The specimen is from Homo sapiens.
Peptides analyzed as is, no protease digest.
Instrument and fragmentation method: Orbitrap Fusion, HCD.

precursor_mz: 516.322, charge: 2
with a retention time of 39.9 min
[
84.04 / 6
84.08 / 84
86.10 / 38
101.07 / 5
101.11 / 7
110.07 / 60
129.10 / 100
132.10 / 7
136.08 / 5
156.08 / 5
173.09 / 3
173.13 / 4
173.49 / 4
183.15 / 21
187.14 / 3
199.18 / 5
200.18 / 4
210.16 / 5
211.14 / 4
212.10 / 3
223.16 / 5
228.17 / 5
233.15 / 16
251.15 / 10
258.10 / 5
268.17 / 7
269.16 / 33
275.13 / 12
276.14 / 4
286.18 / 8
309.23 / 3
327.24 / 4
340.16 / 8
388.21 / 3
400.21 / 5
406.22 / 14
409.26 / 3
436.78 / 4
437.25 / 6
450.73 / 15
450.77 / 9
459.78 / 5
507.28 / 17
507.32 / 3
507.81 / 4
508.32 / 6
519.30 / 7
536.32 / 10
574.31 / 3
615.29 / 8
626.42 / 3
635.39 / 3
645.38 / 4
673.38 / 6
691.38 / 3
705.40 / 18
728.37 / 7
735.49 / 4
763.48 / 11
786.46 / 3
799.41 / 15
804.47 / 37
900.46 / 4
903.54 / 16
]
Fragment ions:
| m/z | ion |
|---|---|
| 84.08 | immonium K-NH3 |
| 86.10 | immonium L/I |
| 101.11 | a1 |
| 110.07 | immonium H |
| 132.10 | y1 |
| 200.18 | a2 |
| 210.16 | b2-H2O |
| 211.14 | b2-NH3 |
| 228.17 | b2 |
| 251.15 | y2-H2O |
| 268.17 | internal-VVS-H2O |
| 269.16 | y2 |
| 286.18 | internal-VVS |
| 309.23 | b3-H2O |
| 327.24 | b3 |
| 388.21 | y3-H2O |
| 406.22 | y3 |
| 437.25 | internal-SVLH |
| 450.77 | b8^2 |
| 507.32 | precursor-H2O^2 |
| 507.81 | precursor-NH3^2 |
| 519.30 | y4 |
| 626.42 | b6 |
| 705.40 | y6 |
| 735.49 | a7 |
| 763.48 | b7 |
| 786.46 | y7-H2O |
| 804.47 | y7 |
| 903.54 | y8 |
Shortlist:
* KVVSVLHHL | 99%
PTMs: none
Formula: C48H82N14O11
Bonds covered: 7 of 8
Protein match: Liprin-beta-1 (PPFIBP1, Q86W92)
Species: Homo sapiens
Order taken from the database: S4-V5